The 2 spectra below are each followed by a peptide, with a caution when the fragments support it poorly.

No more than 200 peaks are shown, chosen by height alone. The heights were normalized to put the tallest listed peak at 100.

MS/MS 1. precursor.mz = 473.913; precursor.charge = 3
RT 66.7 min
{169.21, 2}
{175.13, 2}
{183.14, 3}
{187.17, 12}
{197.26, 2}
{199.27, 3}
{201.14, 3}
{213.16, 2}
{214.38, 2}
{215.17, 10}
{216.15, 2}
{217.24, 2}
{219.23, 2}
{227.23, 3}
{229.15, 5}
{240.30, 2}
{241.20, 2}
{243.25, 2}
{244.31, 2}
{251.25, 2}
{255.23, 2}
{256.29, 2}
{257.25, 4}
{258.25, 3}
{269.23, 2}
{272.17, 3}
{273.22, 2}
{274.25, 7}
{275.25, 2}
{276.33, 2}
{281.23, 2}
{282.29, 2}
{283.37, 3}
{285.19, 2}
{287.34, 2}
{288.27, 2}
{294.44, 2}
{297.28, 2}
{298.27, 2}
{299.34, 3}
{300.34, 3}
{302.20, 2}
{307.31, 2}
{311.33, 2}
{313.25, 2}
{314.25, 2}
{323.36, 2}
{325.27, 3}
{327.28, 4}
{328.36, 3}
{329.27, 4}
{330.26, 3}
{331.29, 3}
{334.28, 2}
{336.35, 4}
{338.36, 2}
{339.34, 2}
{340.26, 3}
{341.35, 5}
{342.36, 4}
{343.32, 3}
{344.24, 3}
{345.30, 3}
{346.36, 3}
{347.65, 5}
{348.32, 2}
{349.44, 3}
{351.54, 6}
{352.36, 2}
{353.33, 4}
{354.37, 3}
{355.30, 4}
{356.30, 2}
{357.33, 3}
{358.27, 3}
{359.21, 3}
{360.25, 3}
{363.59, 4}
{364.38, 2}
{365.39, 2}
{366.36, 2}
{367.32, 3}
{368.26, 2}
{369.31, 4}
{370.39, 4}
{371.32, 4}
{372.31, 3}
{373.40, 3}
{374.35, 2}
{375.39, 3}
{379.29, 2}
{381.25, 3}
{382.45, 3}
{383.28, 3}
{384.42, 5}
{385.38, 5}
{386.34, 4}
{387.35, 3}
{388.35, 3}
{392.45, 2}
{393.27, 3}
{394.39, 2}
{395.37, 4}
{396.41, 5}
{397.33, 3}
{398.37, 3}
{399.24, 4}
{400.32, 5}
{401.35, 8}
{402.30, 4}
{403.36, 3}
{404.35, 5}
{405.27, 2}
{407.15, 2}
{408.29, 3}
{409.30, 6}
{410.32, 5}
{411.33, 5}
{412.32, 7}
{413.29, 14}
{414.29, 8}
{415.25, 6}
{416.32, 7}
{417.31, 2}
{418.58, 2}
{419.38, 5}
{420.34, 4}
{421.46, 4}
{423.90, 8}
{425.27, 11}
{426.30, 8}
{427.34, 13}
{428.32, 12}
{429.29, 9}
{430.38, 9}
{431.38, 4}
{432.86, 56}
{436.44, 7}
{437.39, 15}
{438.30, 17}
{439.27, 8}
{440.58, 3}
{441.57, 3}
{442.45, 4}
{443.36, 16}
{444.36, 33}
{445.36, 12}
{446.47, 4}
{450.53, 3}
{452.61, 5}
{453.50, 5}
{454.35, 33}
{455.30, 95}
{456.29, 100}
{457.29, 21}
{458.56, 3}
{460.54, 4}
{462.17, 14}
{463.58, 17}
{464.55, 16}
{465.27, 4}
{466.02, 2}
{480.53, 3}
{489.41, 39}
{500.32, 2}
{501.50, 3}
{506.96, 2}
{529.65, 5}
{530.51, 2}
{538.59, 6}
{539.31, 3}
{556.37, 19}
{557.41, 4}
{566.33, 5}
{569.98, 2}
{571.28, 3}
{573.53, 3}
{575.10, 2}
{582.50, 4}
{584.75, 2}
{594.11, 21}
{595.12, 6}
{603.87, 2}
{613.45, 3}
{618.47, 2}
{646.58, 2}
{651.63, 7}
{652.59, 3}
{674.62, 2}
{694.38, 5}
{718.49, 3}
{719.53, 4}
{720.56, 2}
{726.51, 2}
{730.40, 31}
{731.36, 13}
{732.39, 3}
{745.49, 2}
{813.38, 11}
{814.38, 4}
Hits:
1. AGQSVIGLQM[Oxidation]GTNK | secure, 99%
Calculated mass: 1418.7188 Da; Intensity explained: 12%; Protein match: Calponin-3 (CNN3, Q15417)
Ions assigned: y8^2 = 432.86; y9^2 = 489.41; b6 = 556.37; b5 = 443.36; b5-H2O = 425.27; y8-H2O^2 = 423.90; b6 M+1 = 557.41

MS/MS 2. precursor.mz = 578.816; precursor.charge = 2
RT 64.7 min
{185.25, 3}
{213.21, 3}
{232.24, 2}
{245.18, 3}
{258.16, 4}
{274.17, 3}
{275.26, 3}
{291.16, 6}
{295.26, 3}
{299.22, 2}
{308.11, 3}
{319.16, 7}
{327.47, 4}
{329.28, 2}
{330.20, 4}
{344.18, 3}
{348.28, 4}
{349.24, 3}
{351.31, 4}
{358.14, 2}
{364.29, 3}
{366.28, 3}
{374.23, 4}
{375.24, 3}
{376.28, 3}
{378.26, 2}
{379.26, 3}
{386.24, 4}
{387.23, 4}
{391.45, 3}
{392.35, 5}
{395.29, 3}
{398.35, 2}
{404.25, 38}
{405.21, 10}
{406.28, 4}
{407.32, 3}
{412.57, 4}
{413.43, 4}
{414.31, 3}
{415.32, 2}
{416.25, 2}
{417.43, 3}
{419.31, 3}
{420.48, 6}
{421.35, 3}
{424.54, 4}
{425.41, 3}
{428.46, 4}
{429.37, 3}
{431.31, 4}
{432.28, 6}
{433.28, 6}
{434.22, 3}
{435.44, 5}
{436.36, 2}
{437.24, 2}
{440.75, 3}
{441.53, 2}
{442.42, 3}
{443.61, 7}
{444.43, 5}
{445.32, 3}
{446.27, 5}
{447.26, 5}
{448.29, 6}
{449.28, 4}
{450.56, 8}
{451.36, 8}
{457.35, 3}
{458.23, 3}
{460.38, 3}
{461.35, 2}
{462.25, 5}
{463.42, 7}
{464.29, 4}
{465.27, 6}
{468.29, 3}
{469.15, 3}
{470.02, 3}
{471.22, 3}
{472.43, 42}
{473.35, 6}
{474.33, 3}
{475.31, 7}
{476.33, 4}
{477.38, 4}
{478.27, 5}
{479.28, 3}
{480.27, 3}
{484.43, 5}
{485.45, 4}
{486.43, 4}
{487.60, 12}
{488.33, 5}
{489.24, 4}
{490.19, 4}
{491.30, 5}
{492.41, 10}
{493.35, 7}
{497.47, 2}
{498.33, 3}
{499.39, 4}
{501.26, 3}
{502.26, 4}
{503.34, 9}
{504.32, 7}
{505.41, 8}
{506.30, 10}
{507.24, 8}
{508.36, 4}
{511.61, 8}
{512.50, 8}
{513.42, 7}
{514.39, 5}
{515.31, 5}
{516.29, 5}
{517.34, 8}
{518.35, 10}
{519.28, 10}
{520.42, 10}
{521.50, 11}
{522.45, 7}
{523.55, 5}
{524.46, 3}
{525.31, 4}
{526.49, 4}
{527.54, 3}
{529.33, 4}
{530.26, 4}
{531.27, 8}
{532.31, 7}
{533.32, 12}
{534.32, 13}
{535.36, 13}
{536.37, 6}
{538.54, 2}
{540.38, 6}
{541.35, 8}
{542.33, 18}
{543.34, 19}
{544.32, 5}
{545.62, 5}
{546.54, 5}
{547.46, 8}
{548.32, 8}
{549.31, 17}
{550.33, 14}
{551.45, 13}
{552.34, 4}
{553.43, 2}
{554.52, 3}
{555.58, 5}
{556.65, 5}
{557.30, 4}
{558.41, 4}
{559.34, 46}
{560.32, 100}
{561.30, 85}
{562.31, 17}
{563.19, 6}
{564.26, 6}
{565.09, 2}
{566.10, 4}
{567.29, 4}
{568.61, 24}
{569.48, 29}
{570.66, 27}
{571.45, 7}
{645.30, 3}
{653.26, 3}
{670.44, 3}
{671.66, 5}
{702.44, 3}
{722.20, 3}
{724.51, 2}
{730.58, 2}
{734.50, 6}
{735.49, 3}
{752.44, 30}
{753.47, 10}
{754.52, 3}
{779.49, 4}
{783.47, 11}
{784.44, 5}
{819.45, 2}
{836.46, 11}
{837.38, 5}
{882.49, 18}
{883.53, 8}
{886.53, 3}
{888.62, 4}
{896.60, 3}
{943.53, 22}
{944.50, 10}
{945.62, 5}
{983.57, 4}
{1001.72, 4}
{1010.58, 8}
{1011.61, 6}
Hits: unidentified

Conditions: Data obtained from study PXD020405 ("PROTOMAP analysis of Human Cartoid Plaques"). Origin (species): Homo sapiens. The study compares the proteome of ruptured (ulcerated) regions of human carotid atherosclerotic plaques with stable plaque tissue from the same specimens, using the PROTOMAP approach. Recorded for this sample: material: carotid atherosclerotic plaque tissue; clinical group: carotid atherosclerosis; method: SDS-PAGE in-gel tryptic digest, label-free LC-MS/MS; fraction: gel band 16. Digestion enzyme: trypsin. Dissociation method: CID. Fragment masses are of low resolution, good to about 0.5 m/z.